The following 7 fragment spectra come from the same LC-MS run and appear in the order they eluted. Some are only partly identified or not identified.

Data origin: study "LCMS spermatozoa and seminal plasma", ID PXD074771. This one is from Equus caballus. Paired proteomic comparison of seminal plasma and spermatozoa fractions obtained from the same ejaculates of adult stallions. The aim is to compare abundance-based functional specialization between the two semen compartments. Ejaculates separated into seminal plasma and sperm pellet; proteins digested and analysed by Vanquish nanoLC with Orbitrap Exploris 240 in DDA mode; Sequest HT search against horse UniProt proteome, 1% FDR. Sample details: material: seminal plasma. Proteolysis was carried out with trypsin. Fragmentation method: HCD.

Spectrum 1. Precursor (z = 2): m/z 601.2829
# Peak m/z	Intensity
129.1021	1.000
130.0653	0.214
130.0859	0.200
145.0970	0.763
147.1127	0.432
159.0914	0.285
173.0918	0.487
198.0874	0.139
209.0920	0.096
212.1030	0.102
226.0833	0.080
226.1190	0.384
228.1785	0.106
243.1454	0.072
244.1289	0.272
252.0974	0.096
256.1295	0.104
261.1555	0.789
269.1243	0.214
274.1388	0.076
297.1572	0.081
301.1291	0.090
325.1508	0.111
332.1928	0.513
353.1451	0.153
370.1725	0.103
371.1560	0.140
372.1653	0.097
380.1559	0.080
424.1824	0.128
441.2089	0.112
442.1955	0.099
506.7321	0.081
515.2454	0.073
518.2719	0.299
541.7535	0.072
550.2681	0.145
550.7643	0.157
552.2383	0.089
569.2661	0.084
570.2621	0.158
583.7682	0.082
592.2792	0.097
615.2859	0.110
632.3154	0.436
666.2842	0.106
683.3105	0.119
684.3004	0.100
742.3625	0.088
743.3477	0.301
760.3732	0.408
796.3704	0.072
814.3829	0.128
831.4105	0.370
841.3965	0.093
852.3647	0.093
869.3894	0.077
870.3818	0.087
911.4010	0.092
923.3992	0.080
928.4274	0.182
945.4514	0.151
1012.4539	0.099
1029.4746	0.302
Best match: TATN[Ammonia-loss]AQNWANK [favoured]
Observed mass: 1200.551 Da
Peak identities: 129.1021 is y1-H2O | 130.0859 is y1-NH3 | 145.0970 is a2 | 147.1127 is y1 | 159.0914 is W immonium | 173.0918 is b2 | 243.1454 is y2-H2O | 244.1289 is y2-NH3 | 256.1295 is b3-H2O | 261.1555 is y2 | 274.1388 is b3 | 301.1291 is internal NW | 332.1928 is y3 | 353.1451 is b4-H2O | 371.1560 is b4 | 372.1653 is internal NWA | 424.1824 is b5-H2O | 442.1955 is b5 | 506.7321 is y9-NH3++ | 515.2454 is y9++ | 518.2719 is y4 | 541.7535 is y10-H2O++ | 550.7643 is y10++ | 552.2383 is b6-H2O | 592.2792 is p-H2O++ | 615.2859 is y5-NH3 | 632.3154 is y5 | 666.2842 is b7-H2O | 684.3004 is b7 | 743.3477 is y6-NH3 | 760.3732 is y6 | 814.3829 is y7-NH3 | 831.4105 is y7 | 852.3647 is b8-H2O | 870.3818 is b8 | 911.4010 is y8-NH3 | 923.3992 is b9-H2O | 928.4274 is y8 | 1012.4539 is y9-NH3 | 1029.4746 is y9

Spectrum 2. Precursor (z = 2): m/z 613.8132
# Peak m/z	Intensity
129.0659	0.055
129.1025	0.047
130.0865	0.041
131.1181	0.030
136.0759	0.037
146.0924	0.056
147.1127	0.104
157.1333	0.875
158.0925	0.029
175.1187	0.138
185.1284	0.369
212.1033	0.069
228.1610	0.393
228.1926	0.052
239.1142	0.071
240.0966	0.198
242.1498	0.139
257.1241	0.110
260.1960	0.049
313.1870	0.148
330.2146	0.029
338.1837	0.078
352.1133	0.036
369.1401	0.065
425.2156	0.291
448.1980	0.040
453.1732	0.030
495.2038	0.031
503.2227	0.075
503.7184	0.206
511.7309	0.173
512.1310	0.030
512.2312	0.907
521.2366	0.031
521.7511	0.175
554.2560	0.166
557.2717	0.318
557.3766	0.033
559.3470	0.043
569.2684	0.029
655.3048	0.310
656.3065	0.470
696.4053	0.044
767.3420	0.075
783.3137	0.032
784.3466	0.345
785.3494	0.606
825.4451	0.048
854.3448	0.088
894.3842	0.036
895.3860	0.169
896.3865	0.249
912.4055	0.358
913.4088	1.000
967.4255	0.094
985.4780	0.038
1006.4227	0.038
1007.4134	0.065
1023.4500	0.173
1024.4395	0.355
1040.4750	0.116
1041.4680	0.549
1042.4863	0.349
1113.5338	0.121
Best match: IAGC[Carbamidomethyl]EHE[Carbamidomethyl]LLK [favoured]; alternatively IAGC[Carbamidomethyl]EH[Carbamidomethyl]ELLK [outside chance]
Observed mass: 1225.612 Da
Peak identities for the leading candidate: 129.1025 is y1-H2O | 130.0865 is y1-NH3 | 147.1127 is y1 | 157.1333 is a2 | 185.1284 is b2 | 242.1498 is b3 | 260.1960 is y2 | 453.1732 is internal EHE[Carbamidomethyl] | 521.7511 is y8++ | 557.2717 is y9++ | 559.3470 is y4 | 696.4053 is y5 | 825.4451 is y6 | 854.3448 is b7 | 967.4255 is b8 | 985.4780 is y7 | 1042.4863 is y8 | 1113.5338 is y9

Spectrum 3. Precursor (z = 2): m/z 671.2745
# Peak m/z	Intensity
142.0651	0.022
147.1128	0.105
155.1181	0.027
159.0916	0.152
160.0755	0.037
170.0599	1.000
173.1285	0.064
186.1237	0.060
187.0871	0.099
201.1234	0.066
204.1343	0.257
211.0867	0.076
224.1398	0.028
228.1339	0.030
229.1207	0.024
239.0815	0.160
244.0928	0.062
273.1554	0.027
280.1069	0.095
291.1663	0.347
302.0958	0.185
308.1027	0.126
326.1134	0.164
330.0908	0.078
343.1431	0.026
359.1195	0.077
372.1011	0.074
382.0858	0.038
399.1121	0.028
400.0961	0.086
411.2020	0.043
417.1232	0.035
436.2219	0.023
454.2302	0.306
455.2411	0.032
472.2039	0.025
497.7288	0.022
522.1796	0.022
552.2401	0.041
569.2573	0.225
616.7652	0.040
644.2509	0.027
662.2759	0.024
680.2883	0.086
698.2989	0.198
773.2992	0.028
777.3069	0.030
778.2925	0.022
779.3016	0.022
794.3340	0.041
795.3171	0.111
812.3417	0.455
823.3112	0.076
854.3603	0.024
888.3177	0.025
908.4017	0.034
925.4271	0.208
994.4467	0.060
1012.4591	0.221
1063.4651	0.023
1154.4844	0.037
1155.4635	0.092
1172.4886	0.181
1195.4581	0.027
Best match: no reliable match
Observed mass: 1340.534 Da

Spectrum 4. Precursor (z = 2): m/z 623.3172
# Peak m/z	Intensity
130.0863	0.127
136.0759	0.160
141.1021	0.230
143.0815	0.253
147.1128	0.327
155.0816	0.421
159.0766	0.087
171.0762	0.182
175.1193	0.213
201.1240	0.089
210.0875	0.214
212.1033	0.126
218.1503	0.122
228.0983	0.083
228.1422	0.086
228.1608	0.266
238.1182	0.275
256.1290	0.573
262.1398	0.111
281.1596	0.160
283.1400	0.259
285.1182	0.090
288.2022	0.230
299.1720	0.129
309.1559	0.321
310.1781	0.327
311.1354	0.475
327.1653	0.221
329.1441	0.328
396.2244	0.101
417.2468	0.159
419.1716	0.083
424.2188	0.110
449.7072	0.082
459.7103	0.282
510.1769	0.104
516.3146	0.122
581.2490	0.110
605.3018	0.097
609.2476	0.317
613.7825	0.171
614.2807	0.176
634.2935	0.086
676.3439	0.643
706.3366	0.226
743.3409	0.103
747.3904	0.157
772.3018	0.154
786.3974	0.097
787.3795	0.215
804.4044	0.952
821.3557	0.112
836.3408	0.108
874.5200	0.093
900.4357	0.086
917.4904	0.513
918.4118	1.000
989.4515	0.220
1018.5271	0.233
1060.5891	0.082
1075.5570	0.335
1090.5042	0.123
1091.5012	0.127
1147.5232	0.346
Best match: [Delta:H(2)C(2)]-GSGTLQC[Carbamidomethyl]VELR [probable]
Theoretical neutral mass: 1244.6183 Da; Error: +1.2 ppm; Explained intensity: 37%; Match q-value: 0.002; Observed mass: 1244.620 Da; Order not fixed by the main ion series: G1-S2
Peak identities: 143.0815 is a2 | 171.0762 is b2 | 175.1193 is y1 | 210.0875 is b3-H2O | 228.0983 is b3 | 288.2022 is y2 | 311.1354 is b4-H2O | 329.1441 is b4 | 417.2468 is y3 | 424.2188 is b5-H2O | 516.3146 is y4 | 676.3439 is y5 | 786.3974 is y6-H2O | 787.3795 is y6-NH3 | 804.4044 is y6 | 917.4904 is y7 | 1018.5271 is y8 | 1075.5570 is y9

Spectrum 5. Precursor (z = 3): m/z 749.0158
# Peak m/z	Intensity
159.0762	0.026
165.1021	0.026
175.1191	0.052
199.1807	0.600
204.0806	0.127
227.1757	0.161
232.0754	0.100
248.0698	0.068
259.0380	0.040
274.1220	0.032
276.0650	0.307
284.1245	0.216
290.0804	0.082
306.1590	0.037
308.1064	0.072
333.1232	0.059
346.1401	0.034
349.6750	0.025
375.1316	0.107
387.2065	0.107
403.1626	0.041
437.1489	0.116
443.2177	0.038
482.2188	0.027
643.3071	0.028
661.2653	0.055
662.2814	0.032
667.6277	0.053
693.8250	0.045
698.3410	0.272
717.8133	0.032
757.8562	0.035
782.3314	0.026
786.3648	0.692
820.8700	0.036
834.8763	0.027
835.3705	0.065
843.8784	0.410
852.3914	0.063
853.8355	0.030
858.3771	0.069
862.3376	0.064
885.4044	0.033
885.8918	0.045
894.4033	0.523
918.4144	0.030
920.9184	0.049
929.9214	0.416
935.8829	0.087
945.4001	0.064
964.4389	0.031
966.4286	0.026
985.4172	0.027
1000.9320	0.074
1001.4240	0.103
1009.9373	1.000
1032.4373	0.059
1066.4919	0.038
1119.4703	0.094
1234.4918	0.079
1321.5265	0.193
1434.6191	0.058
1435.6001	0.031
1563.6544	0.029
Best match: LIC[Carbamidomethyl]ATN[Deamidated]GQTYRNPC[Carbamidomethyl]IFC[Carbamidomethyl]R [secure]
Theoretical neutral mass: 2244.0238 Da; Error: +0.8 ppm; Explained intensity: 64%; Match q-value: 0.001; Observed mass: 2244.026 Da; Order not fixed by the main ion series: Y10-R11, P13-I15, F16-C17
Peak identities: 175.1191 is y1 | 199.1807 is a2 | 204.0806 is internal C[Carbamidomethyl]A-CO | 227.1757 is b2 | 232.0754 is internal C[Carbamidomethyl]A | 274.1220 is internal IC[Carbamidomethyl] | 308.1064 is internal FC[Carbamidomethyl] | 333.1232 is internal C[Carbamidomethyl]AT | 387.2065 is b3 | 482.2188 is y3 | 643.3071 is y9++ | 693.8250 is y10++ | 757.8562 is y11++ | 786.3648 is y12++ | 834.8763 is y13-H2O++ | 843.8784 is y13++ | 852.3914 is y6 | 885.4044 is y14-H2O++ | 885.8918 is y14-NH3++ | 894.4033 is y14++ | 920.9184 is y15-H2O++ | 929.9214 is y15++ | 966.4286 is y7 | 1000.9320 is y16-H2O++ | 1001.4240 is y16-NH3++ | 1009.9373 is y16++

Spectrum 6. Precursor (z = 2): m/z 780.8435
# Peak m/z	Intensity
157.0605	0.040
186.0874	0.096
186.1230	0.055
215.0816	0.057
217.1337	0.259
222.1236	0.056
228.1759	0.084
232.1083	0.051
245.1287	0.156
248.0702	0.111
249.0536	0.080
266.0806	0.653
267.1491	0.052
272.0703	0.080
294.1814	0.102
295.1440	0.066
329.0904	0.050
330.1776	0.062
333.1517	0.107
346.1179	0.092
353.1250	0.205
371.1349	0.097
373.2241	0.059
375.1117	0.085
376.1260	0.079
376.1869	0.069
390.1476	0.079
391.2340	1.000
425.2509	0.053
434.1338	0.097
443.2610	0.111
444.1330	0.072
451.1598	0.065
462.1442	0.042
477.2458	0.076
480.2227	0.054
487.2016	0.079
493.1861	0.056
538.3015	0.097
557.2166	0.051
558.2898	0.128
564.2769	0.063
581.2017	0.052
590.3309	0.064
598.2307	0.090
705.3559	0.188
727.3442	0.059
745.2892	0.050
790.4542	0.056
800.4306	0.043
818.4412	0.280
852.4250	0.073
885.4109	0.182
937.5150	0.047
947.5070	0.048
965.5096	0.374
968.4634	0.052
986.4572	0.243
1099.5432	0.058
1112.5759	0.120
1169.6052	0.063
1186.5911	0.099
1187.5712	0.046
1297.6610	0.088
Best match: [Formyl]-WC[Carbamidomethyl]SLTGTYSGSWK [probable]
Theoretical neutral mass: 1559.6715 Da; Error: +0.6 ppm; Explained intensity: 13%; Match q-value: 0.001; Observed mass: 1559.672 Da; Order not fixed by the main ion series: G6-T7, G10-K13
Peak identities: 215.0816 is b1 | 375.1117 is b2 | 444.1330 is b3-H2O | 462.1442 is b3 | 477.2458 is y4 | 557.2166 is b4-H2O | 564.2769 is y5 | 727.3442 is y6 | 885.4109 is y8 | 986.4572 is y9 | 1099.5432 is y10

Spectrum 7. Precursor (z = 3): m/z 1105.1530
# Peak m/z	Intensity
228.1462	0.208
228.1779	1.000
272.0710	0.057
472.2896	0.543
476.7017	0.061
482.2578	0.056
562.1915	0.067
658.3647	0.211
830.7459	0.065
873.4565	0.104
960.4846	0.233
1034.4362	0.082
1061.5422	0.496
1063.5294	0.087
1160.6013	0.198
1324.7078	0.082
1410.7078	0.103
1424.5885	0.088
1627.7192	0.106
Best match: WDMEDIMLM[Oxidation]GDFNAGC[Carbamidomethyl]SYVTSSQWPSIR with an M+1 precursor [uncertain]; alternatively WDMEDIM[Oxidation]LMGDFNAGC[Carbamidomethyl]SYVTSSQWPSIR with an M+1 precursor [outside chance]; alternatively WDM[Oxidation]EDIMLMGDFNAGC[Carbamidomethyl]SYVTSSQWPSIR with an M+1 precursor [outside chance]
Observed mass: 3312.437 Da (M+1 peak)
Peak identities for the leading candidate: 472.2896 is y4 | 562.1915 is b4 | 658.3647 is y5 | 873.4565 is y7 | 960.4846 is y8 | 1034.4362 is b8 | 1061.5422 is y9 | 1160.6013 is y10 | 1410.7078 is y12